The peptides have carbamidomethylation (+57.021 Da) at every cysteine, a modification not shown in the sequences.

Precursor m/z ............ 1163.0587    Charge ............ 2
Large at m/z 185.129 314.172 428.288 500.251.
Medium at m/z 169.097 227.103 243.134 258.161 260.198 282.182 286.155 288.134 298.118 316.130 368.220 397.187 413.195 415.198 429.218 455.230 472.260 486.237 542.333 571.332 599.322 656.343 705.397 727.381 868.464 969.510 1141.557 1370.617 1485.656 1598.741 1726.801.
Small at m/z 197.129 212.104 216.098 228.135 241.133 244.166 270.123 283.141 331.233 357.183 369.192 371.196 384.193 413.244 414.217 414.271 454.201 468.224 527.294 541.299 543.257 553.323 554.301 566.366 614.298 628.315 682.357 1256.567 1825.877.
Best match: KNGDLQALDNPEYHSASSGPPK
Probability correct: 0.90
Not ruled out: none found
Chemical formula: C99H153N29O36
Monoisotopic mass: 2324.1033 Da
Intensity explained: 14%
Cleavages seen: 7 of 21
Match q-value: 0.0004
Neutral mass: 2324.103 Da
Marked peaks:
y2	244.166
y12	1256.567
y13	1370.617
y14	1485.656
y15	1598.741
b4	415.198
b6	656.343
b7	727.381
y6-H2O	554.301
b3-NH3	283.141
b4-H2O	397.187

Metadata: The digesting enzyme was trypsin. Instrument: Q Exactive HF, HCD.